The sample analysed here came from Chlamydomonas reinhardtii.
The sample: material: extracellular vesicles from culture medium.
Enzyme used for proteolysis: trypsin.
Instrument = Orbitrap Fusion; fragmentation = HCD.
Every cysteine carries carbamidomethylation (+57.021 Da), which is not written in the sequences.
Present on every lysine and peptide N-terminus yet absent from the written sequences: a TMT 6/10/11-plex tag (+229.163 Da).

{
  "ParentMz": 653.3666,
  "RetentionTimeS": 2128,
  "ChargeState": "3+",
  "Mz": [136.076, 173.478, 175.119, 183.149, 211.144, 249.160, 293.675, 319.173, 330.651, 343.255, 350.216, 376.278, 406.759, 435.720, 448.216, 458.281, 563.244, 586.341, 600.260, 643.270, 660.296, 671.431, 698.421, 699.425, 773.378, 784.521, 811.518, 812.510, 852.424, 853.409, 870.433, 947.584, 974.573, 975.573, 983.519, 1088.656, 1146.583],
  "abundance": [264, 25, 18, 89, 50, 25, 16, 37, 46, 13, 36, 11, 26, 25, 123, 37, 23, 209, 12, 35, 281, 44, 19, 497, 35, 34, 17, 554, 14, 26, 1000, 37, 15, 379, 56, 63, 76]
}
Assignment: LDQLIYIPLPDEGSR 0.99
Modified residues: only the fixed ones; Elemental formula: C86[13C]4H145N20[15N]O27; Bond coverage: 13 of 14; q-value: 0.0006; Protein match: Uncharacterized protein (CHLRE_06g269950v5, A8HW56); Taxon: Chlamydomonas reinhardtii; Residues whose order the peaks leave open: G13-S14
Peaks accounted for: immonium Y (136.076); y1+ (175.119); internal-IP-CO (183.149); internal-IP (211.144); y3+ (319.173); y6++ (330.651); b1+ (343.255); y8++ (435.720); y4+ (448.216); b2+ (458.281); y5+ (563.244); b3+ (586.341); y6-NH3+ (643.270); y6+ (660.296); a4+ (671.431); b4+ (699.425); y7+ (773.378); b5+ (812.510); y8-H2O+ (852.424); y8-NH3+ (853.409); y8+ (870.433); a6+ (947.584); b6+ (975.573); y9+ (983.519); b7+ (1088.656); y10+ (1146.583)